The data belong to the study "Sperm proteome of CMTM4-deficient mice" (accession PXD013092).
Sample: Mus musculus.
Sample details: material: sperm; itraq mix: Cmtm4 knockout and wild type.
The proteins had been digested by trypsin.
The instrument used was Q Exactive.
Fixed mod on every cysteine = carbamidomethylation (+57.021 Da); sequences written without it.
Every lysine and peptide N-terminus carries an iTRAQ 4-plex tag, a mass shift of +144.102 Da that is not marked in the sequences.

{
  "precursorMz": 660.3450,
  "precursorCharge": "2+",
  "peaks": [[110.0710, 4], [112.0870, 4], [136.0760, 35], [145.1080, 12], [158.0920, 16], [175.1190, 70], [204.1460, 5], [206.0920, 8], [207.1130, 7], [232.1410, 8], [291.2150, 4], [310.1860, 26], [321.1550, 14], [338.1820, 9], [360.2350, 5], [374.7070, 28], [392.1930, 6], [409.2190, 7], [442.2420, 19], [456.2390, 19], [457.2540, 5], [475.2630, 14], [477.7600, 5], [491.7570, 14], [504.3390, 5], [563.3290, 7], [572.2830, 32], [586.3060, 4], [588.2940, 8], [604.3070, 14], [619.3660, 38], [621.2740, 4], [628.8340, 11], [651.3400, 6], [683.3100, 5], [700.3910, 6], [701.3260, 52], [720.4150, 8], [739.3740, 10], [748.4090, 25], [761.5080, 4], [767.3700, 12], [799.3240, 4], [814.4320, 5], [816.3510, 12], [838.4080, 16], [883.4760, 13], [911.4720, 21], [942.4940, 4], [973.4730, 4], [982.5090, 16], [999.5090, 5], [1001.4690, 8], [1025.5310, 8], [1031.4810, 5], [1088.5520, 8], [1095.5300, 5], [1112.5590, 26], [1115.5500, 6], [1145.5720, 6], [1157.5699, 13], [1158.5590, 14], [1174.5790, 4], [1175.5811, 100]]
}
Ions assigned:
y1: 175.1190
y2: 338.1820
y3: 409.2190
y4: 572.2830
y5: 701.3260
y6: 816.3510
y7: 1088.5520
b1: 232.1410
b2: 504.3390
b3: 619.3660
b4: 748.4090
b4++: 374.7070
b5: 911.4720
b5++: 456.2390
b6: 982.5090
b6++: 491.7570
b7: 1145.5720
y1-NH3: 158.0920
y2-NH3: 321.1550
y3-NH3: 392.1930
y5-H2O: 683.3100
y6-NH3: 799.3240
a1: 204.1460
a4: 720.4150
a5: 883.4760
parent-H2O++: 651.3400
imm R-NH3: 112.0870
imm Y: 136.0760
intact tag: 145.1080
Interpretation: SKDEYAYR (confident, 99%)
Mods: only the fixed ones
Molecular formula: C53[13C]6H90N14[15N]2O18
Precursor mass error: -0.5 ppm
Matched intensity: 55%
Bond coverage: 7 of 7
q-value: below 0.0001
From protein: Cystatin E2 (Cstdc2, Q9D264)
Location: 52-59
Taxon: Mus musculus
Precursor neutral mass: 1318.675 Da